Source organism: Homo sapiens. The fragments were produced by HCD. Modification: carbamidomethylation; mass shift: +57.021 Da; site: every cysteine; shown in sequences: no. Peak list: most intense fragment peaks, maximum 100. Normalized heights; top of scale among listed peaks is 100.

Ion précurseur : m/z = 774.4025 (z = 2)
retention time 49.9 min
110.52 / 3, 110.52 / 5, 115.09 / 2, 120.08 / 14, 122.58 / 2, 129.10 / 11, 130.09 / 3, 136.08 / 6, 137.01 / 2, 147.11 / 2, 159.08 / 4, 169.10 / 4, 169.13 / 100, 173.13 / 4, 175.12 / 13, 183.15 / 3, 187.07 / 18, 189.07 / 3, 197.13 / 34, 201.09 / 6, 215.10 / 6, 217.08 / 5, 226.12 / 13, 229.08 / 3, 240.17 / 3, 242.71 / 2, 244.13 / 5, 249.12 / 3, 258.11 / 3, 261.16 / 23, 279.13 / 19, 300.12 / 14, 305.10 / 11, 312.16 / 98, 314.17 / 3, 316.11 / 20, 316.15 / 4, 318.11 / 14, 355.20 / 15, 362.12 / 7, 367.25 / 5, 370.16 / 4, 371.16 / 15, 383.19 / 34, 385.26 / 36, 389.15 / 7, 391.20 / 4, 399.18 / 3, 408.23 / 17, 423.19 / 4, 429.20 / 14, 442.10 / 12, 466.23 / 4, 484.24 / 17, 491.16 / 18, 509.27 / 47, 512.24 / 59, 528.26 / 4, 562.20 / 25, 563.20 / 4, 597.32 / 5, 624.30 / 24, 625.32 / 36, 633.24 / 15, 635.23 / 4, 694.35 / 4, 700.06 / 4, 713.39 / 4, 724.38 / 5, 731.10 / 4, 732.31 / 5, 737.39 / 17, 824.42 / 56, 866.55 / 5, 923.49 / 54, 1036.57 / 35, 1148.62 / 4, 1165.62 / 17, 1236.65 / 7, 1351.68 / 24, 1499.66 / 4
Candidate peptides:
1. PVDAEIVSIDTFNK | 0.99
Mods: none
Molecular formula: C69H110N16O24
Calculated monoisotopic mass: 1546.7879 Da
Precursor error: +1.7 ppm
Share of listed intensity explained: 72%
Cleavages seen: 12 of 13
Protein: KICSTOR complex protein kaptin (KPTN, Q9Y664)
Residues: 75-88
Measured neutral mass: 1546.790 Da
Ion assignments: 169.13 = a2, 312.16 = b3, 512.24 = b5, 824.42 = y7, 923.49 = y8, 509.27 = y4, 625.32 = b6, 1036.57 = y9, 197.13 = b2, 383.19 = b4, 1351.68 = y12, 624.30 = y5, 261.16 = y2, 316.11 = DAE internal, 187.07 = DA internal, 737.39 = y6, 1165.62 = y10, 408.23 = y3, 484.24 = a5, 355.20 = a4, 120.08 = F immonium, 429.20 = DAEI internal, 129.10 = y1-H2O, 1236.65 = y11, 215.10 = VD internal, 201.09 = AE internal, 724.38 = b7, 244.13 = y2-NH3, 597.32 = a6, 217.08 = DT internal, 391.20 = y3-NH3, 159.08 = DA-CO internal, 249.12 = TF internal, 130.09 = y1-NH3, 314.17 = AEI internal, 147.11 = y1